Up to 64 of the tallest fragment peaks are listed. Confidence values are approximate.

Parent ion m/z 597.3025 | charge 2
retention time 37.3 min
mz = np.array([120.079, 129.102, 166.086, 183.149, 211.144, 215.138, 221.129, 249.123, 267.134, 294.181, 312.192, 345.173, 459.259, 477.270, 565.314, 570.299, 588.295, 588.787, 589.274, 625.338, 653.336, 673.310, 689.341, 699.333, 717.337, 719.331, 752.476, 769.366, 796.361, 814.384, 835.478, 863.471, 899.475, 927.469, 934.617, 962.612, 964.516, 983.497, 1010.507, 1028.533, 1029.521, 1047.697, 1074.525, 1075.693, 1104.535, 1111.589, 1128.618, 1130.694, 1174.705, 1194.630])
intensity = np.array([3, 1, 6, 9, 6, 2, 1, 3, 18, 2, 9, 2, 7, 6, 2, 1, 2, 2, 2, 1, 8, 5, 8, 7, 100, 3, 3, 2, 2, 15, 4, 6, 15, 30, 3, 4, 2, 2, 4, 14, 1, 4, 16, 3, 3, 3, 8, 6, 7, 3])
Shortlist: {"M[Oxidation]PRSTQPLTF": 0.99}
Modifications: oxidation on M1 | Precursor error: -0.5 ppm | Backbone bonds with an ion: 5 of 9 | Protein: Protein Tob1 (TOB1, P50616) | Residues: 168-177 | Precursor neutral mass: 1192.590 Da | Order not shown by the fragments: M1-T5
Ion assignments: 717.337: b6+; 927.469: b8+; 267.134: y2+; 814.384: b7+; 899.475: a8+; 312.192: int. PLT; 183.149: int. PL-CO; 689.341: a6+; 653.336: b6-CH4SO+; 459.259: y4-H2O+; 863.471: b8-CH4SO+; 166.086: y1+; 477.270: y4+; 211.144: int. PL; 1010.507: b9-H2O+; 249.123: y2-H2O+; 120.079: immonium F; 294.181: int. PLT-H2O; 589.274: b5+; 588.295: precursor-H2O++; 588.787: precursor-NH3++; 964.516: b9-CH4SO+; 215.138: int. LT; 570.299: int. PRSTQ

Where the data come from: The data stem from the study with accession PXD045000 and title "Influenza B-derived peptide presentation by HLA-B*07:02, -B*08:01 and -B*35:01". The sample material stems from Homo sapiens. The sample: strain: C1R.B*07:02; material: B-lymphoblastoid cells; genotype: transfected with HLA-B*07:02; treatment: uninfected; extract: HLA class I peptides immunopurified with W6/32 antibody; fraction: pool 8. A protease was not used on the sample before the peptides were measured. Source instrument: Q Exactive.